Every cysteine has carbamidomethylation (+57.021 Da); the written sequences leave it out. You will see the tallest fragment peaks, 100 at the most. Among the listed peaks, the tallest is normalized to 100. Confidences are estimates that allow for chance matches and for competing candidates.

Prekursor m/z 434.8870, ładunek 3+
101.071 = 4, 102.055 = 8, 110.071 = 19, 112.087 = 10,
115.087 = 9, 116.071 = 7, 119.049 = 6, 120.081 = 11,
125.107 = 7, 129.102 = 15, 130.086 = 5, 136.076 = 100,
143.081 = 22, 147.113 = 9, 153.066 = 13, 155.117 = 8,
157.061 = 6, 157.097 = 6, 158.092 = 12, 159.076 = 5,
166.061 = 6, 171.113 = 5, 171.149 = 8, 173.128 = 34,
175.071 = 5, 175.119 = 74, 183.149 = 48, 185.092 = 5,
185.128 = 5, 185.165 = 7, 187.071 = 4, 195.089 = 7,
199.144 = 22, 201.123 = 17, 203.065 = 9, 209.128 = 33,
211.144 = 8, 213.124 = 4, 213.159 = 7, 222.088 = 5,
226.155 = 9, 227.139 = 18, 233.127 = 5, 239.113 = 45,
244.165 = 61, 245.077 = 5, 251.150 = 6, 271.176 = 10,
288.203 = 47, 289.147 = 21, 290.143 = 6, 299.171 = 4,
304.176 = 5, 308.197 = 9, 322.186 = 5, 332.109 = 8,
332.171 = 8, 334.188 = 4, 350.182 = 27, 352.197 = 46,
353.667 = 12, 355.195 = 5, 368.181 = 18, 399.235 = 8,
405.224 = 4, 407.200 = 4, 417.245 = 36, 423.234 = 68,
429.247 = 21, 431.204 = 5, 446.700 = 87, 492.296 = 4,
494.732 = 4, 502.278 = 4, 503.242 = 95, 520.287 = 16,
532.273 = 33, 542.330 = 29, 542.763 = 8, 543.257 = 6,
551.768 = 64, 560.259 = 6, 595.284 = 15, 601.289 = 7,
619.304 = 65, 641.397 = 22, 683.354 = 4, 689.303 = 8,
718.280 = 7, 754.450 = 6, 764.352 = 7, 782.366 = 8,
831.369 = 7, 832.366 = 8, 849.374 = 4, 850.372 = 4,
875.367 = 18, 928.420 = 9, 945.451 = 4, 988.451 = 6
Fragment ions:
175.119	y1 +R
290.143	y2 +D
289.147	y4^2+ +MR
353.667	y5^2+ +E
446.700	y7^2+ +GE
503.242	y8^2+ +L
551.768	y9^2+ +P
368.181	y9^3+
595.284	y10^2+ +S
201.123	b2 +LS
158.092	y1-NH3
560.259	y4-NH3
689.303	y5-NH3
875.367	y7-NH3
988.451	y8-NH3
494.732	y8-NH3^2+
542.763	y9-H2O^2+
543.257	y9-NH3^2+
173.128	a2
355.195	int SPLG
102.055	E immonium
112.087	R-NH3 immonium
Peptide call: LSPLGEEMRDR
Reliability: near certain
Alternatives: none found
Modifications: none
Chemical formula: C53H91N17O19S
Species: Homo sapiens
Precursor neutral mass: 1301.639 Da
Order not fixed by the main ion series: G5-E6, M8-R9
Further peaks fit a co-eluting peptide: THLAPYSDELR, 3+, precursor 434.55. Ions: b2 239.113, y2 288.203, b3 352.197, y3 417.245, b4 423.234, b5 520.287, y4 532.273, y5 619.304, b6 683.354, y6 782.366

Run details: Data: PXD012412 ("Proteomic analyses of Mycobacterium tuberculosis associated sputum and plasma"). Species in the dataset: Mycobacterium tuberculosis and Homo sapiens. Peptides were generated by digestion with trypsin. Fragmentation: HCD; instrument: Q Exactive.